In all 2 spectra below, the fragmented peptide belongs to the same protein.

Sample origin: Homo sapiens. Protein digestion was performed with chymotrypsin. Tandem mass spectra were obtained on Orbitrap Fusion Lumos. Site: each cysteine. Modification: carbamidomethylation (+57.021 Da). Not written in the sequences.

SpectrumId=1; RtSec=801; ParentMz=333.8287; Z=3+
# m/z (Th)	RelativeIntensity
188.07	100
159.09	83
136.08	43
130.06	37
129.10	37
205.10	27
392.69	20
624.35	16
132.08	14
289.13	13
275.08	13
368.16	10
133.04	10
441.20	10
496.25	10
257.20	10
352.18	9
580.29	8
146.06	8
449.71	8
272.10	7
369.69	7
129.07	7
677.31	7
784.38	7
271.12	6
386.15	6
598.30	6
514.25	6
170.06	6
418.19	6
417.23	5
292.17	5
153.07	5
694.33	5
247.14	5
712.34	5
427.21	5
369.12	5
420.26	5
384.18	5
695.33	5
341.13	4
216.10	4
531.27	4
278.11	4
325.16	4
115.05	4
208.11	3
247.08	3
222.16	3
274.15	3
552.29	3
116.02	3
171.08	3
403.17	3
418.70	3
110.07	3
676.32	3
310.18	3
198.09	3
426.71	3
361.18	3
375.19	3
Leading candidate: TNCKKYW (99%)
Peak labels:
159.09 W immonium
136.08 Y immonium
205.10 y1
392.69 y5^2
624.35 y4
368.16 y2
133.04 C(cam) immonium
441.20 y6-NH3^2
496.25 y3
580.29 internal CKKY
449.71 y6^2
784.38 y5
420.26 internal KKY
384.18 y5-NH3^2
216.10 b2
531.27 internal NCKK
403.17 internal NCK
198.09 b2-H2O

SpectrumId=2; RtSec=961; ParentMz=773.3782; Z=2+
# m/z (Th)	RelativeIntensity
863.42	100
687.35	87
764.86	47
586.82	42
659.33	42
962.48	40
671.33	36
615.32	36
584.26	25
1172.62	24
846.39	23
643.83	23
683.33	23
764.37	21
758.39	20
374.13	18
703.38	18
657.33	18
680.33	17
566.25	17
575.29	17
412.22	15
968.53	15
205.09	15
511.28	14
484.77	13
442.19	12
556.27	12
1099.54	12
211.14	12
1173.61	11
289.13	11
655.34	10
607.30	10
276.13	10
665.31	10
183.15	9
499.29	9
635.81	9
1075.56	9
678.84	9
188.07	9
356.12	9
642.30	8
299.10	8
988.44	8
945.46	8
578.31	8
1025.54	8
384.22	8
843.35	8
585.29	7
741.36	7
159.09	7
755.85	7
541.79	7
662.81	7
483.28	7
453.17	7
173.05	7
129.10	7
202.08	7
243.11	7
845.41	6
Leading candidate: GDSGGPLVCKKNGAW (99%)
Peak labels:
863.42 y7
687.35 y13^2
764.86 parent-NH3^2
586.82 y10^2
962.48 y8
671.33 b14^2
615.32 y11^2
584.26 b7
1172.62 y10
846.39 y7-NH3
643.83 y12^2
683.33 b8
764.37 parent-H2O^2
374.13 b5
703.38 y6
566.25 b7-H2O
575.29 y5
205.09 y1
556.27 a7
1099.54 b11
211.14 internal PL
289.13 internal CK
655.34 a8
607.30 b12^2
276.13 y2
665.31 b8-H2O
183.15 internal PL-CO
635.81 b13^2
1075.56 y9
678.84 y13-NH3^2
356.12 b5-H2O
299.10 b4-H2O
945.46 y8-NH3
578.31 y10-NH3^2
843.35 b9
159.09 W immonium
662.81 b14-NH3^2
453.17 b6-H2O
173.05 b2
202.08 internal SGG
243.11 internal NGA

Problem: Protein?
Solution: Chymotrypsinogen A (P00766, Bos taurus).

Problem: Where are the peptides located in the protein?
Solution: TNCKKYW (166-172), GDSGGPLVCKKNGAW (193-207).

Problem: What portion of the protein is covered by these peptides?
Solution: Residue count: 22 covered of 245 total (9%).